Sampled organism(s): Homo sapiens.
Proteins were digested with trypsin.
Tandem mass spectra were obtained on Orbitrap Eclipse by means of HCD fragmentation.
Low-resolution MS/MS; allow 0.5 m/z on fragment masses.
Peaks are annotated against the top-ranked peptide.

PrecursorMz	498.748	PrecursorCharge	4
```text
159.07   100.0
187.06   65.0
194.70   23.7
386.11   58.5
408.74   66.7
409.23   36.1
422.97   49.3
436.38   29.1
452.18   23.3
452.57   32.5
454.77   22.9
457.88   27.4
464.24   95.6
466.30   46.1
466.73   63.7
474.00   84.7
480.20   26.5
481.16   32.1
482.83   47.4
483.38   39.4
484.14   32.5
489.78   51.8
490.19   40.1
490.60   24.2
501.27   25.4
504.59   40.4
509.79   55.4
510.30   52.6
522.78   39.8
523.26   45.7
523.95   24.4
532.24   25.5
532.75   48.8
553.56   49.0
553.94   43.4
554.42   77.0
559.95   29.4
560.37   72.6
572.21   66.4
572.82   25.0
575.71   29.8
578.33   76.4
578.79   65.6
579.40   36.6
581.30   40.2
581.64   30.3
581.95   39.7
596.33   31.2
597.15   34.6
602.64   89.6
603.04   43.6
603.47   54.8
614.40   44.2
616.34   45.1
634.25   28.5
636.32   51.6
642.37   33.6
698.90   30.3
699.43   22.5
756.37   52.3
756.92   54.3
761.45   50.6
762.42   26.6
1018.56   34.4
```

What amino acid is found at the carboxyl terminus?
K = lysine.

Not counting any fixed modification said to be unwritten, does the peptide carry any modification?
Yes (oxidation on M3 and oxidation on M4).

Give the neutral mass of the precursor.
The calculation (m/z − 1.00728) × 4 returns 1990.963 Da.

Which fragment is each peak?
501.27 (y4) | 614.40 (y5) | 761.45 (y6) | 1018.56 (y9) | 509.79 (y9²⁺) | 578.33 (y10²⁺) | 386.11 (y10³⁺) | 642.37 (y11²⁺) | 698.90 (y12²⁺) | 756.92 (y13²⁺) | 553.94 (y14³⁺) | 187.06 (b2) | 559.95 (b10²⁺) | 159.07 (a2) | 481.16 (b4 or y8²⁺) | 616.34 (b11²⁺ or b16³⁺) | 762.42 (y6+i)

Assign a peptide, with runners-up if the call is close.
GEM[+15.9949]M[+15.9949]DLQHGSLFLRTPK (high)

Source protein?
L-lactate dehydrogenase A chain (LDHA, P00338), residues 60 to 76.

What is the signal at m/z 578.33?
m/z 578.33 is identified as y10²⁺, representing the last 10 residues (HGSLFLRTPK), charge 2+.

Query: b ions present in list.
b2 and b10.

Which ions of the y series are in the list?
y4, y5, y6, y9, y10, y11, y12, y13 and y14.